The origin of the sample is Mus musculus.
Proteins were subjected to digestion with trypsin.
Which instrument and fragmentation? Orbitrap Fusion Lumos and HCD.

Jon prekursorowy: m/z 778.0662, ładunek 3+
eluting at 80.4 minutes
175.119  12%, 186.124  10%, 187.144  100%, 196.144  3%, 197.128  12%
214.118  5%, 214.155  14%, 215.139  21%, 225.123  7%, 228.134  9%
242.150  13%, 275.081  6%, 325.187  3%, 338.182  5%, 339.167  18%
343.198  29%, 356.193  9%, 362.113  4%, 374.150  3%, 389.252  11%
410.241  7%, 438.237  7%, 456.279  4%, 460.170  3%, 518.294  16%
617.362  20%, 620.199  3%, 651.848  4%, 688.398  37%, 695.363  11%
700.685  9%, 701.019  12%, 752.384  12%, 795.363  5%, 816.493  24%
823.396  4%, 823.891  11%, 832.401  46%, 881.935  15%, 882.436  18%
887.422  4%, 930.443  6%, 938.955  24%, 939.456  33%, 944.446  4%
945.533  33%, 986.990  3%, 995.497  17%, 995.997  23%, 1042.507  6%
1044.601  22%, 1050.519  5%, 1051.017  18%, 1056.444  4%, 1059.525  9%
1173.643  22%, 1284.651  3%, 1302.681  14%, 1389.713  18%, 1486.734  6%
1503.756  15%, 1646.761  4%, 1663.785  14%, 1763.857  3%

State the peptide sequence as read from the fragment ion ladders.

The neutral mass is 2331.177 Da for the 3+ precursor at m/z 778.0662.

y ions: C-terminus first, starting mass water plus a proton (19.018):
y1 175.119: +156.101 = R
y3 389.252: +214.133 = tentatively L/I + T, order unknown
y4 518.294: +129.042 = E
y5 617.362: +99.068 = V
y6 688.398: +71.036 = A
y7 816.493: +128.095 = K
y8 945.533: +129.040 = E
y9 1044.601: +99.068 = V
y10 1173.643: +129.042 = E
y11 1302.681: +129.038 = E
y12 1389.713: +87.032 = S
y13 1503.756: +114.043 = N
y14 1663.785: +160.029 = C(+57.02)
Between the last y ion and the whole peptide (MH+): 668.40 = a gap that this step does not resolve

In the b series, reading runs from the N-terminus and begins at a proton (1.007):
b2 215.139: +214.132 = tentatively L/I + T, order unknown
b3 343.198: +128.059 = Q
b4 456.279: +113.081 = L/I

From b 456.279, y 1663.785 and the neutral mass: 213.13 = tentatively G + R, or N + V, order unknown

From these steps alone: <gap 214.132>QL<gap 213.13>C(+57.02)NSEEVEKAVE<gap 214.133>R. Leu and Ile weigh the same, so both are written L.

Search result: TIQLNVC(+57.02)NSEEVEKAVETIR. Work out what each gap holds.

- TI: calculated 214.132, observed 214.132
- NV: calculated 213.111, observed 213.13
- TI: calculated 214.132, observed 214.133
Whole peptide: calculated 2331.174 Da, measured 2331.177.

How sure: 0.99
Fragment ions: y1 (175.119), y3-18(2+) (186.124), a2 (187.144), b2-18 (197.128), int(NV) (214.118), int(IQ-28) (214.155), b2 (215.139), int(LN) (228.134), int(IQ) (242.150), int(C(+57.02)N) (275.081), b3-18 (325.187), b3 (343.198), int(QLN) (356.193), int(C(+57.02)NS) (362.113), int(NVC(+57.02)) (374.150), y3 (389.252), b4 (456.279), int(NSEE) (460.170), y4 (518.294), y5 (617.362), y11(2+) (651.848), y6 (688.398), y12(2+) (695.363), y13(2+) (752.384), y7 (816.493), y14-18(2+) (823.396), y14-17(2+) (823.891), y14(2+) (832.401), y15(2+) (881.935), y15(2+) M+1 (882.436), y16-17(2+) (930.443), y16(2+) (938.955), y16(2+) M+1 (939.456), y8 (945.533), y17-17(2+) (986.990), y17(2+) (995.497), y17(2+) M+1 (995.997), y9 (1044.601), y18-18(2+) (1050.519), y18-17(2+) (1051.017), y18(2+) (1059.525), y10 (1173.643), y11 (1302.681), y12 (1389.713), y13-17 (1486.734), y13 (1503.756), y14-17 (1646.761), y14 (1663.785)